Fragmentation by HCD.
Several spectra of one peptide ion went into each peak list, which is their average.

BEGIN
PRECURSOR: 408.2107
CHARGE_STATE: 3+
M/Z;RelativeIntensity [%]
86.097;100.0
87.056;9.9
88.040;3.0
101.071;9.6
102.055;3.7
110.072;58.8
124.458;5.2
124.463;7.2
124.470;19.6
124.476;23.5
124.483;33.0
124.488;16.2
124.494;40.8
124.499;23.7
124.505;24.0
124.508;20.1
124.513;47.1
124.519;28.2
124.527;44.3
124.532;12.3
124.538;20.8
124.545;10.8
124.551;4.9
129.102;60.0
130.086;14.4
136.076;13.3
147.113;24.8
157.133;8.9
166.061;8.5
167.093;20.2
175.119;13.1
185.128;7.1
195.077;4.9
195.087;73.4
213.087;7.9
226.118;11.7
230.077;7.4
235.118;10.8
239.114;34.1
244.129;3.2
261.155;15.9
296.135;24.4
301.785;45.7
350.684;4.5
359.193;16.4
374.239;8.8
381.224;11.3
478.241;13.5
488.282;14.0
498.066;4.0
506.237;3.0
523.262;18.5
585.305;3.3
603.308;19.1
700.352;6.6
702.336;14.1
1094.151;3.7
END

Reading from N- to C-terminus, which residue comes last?
It is lysine (K).

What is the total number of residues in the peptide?
Length: 11 residues.

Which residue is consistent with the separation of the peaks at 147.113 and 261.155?
Difference 114.042, in line with asparagine (N) (residue mass 114.043).

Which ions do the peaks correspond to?
m/z 86.097: L/I immonium
m/z 129.102: y1-H2O+
m/z 110.072: H immonium
m/z 239.114: b2+
m/z 147.113: y1+
m/z 296.135: b3+
m/z 603.308: y5+
m/z 523.262: b5+
m/z 261.155: y2+
m/z 130.086: y1-NH3+
m/z 488.282: y4+
m/z 87.056: N immonium
m/z 374.239: y3+
m/z 350.684: y6++
m/z 244.129: y2-NH3+
m/z 506.237: b5-NH3+

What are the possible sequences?
THGLNPN(deam)NLNK, probable / THGLNPNN(deam)LNK, unlikely